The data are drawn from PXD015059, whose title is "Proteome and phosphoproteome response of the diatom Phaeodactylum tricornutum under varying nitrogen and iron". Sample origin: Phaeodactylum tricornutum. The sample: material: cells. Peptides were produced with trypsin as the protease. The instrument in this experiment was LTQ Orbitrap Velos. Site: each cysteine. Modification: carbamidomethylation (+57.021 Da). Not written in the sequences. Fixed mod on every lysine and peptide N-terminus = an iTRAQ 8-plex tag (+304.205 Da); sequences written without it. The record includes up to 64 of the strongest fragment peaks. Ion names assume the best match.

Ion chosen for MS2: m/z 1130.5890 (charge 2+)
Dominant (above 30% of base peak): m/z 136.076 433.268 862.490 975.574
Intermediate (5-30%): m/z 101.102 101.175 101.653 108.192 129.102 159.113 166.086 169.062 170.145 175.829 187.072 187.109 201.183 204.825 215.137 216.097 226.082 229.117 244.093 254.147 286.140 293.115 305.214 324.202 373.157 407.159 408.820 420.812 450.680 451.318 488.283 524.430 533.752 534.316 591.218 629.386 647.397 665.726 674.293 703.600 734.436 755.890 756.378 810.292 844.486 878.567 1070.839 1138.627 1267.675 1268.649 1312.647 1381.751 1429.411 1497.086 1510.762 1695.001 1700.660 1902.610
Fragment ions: 136.076 (Y immonium); 166.086 (y1); 187.072 (int. EG); 215.137 (int. TL); 216.097 (int. SQ); 226.082 (int. EN-H2O); 229.117 (int. VE); 244.093 (int. EN); 286.140 (int. VEG); 305.214 (cleaved tag); 433.268 (b1); 534.316 (b2); 629.386 (b3-H2O); 647.397 (b3); 734.436 (b4); 844.486 (b5-H2O); 862.490 (b5); 975.574 (b6); 1138.627 (b7); 1267.675 (b8); 1510.762 (b10)
Interpretation: QTLSQIYENEISVEGVF (near certain, 99%)
Mods: only the fixed ones
Elemental formula: C94[13C]7H158N23[15N]O34
Monoisotopic mass: 2259.1577 Da
Precursor error: +2.5 ppm
Share of listed intensity explained: 60%
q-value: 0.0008
Species: Phaeodactylum tricornutum
Order not shown by the fragments: N9-E10, I11-V16